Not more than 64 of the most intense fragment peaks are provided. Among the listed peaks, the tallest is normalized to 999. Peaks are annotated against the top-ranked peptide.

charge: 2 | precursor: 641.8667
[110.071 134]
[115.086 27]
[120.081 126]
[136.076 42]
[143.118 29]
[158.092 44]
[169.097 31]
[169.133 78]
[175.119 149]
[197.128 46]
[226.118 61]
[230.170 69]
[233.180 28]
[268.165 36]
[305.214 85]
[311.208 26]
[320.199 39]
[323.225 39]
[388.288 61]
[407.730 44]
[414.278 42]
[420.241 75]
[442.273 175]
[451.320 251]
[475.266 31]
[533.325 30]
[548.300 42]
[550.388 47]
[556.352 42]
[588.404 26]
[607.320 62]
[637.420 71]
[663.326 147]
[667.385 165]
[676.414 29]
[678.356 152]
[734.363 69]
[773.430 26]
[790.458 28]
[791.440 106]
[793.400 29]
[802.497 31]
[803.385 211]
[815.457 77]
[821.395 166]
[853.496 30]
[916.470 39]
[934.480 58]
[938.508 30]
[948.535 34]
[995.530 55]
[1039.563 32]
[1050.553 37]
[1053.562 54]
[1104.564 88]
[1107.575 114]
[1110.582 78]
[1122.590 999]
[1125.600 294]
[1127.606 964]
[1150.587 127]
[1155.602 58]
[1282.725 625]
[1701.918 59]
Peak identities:
175.119 y1 +R
676.414 y6
790.458 y7 +N
607.320 b3 +(tmtpro)-GMN
678.356 b4 +A
791.440 b5 +L
938.508 b6 +F
995.530 b7 +G
158.092 y1-NH3
475.266 b2-H2O
773.430 b5-H2O
1282.725 prec
120.081 Imm-F
305.214 intact tag
Proposed peptide: (tmtpro)-GMNALFGLR
Estimated probability: 0.90
Other candidates: none found
Modifications: a TMTpro tag on the N-terminus
Monoisotopic mass: 1281.7188 Da
Mass error: +0.0 ppm
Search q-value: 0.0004
From protein: C2 calcium-dependent domain containing 5 (C2cd5, A0ABK0LND7)
Organism: Rattus norvegicus
Precursor neutral mass: 1281.719 Da
Residues whose order the peaks leave open: G1-M2

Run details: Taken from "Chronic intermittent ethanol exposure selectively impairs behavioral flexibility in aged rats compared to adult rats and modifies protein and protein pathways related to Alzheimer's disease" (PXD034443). The sample was prepared from Rattus norvegicus. Recorded for this sample: material: hippocampus; time: young adult (8 weeks old at start); tmt mix: ethanol gavage and water gavage rats; fraction: 20. For digestion, trypsin was used. The mass spectrometer used for acquisition was Q Exactive HF.